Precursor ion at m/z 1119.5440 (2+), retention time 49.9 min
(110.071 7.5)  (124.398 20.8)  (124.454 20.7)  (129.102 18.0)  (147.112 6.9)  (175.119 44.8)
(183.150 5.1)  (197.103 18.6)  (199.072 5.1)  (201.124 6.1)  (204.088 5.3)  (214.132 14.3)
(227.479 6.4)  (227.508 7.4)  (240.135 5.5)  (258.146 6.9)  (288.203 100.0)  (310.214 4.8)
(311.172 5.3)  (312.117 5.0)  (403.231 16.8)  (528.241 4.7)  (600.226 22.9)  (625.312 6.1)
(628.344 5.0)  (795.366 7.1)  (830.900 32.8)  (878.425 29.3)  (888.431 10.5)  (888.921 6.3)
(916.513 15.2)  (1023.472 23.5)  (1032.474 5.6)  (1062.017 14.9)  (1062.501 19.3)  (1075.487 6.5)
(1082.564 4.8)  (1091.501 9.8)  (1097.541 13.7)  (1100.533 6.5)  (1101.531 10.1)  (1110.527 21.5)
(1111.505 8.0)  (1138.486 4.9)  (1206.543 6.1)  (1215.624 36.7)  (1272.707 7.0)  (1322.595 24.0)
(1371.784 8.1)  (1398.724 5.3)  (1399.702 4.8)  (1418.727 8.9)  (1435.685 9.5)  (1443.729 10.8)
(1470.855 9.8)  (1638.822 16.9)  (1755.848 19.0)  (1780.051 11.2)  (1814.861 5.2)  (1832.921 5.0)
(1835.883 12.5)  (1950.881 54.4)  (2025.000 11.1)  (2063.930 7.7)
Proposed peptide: GRPITMFIPSDVENYDDIR, high
Theoretical neutral mass: 2237.0787 Da; Share of listed intensity explained: 49%; Bonds covered: 10 of 18; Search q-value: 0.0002
Peak assignments: 175.119 y1 | 288.203 y2 | 403.231 y3 | 795.366 y6 | 1023.472 y8 | 1138.486 y9 | 1322.595 y11 | 1435.685 y12 | 1814.861 y15 | 2025.000 y17 | 214.132 b2 | 916.513 b8 | 1215.624 b11 | 1443.729 b13 | 1835.883 b16 | 1950.881 b17 | 1032.474 b18^2+ | 197.103 b2-17 | 1082.564 b10-18 | 1110.527 precursor-18^2+

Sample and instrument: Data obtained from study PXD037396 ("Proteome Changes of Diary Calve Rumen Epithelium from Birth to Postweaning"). This one is from Bos taurus. Sample details: strain: Holstein; material: rumen epithelium. The proteins were cleaved with trypsin. Fragment spectra were generated by HCD and measured on Q Exactive HF.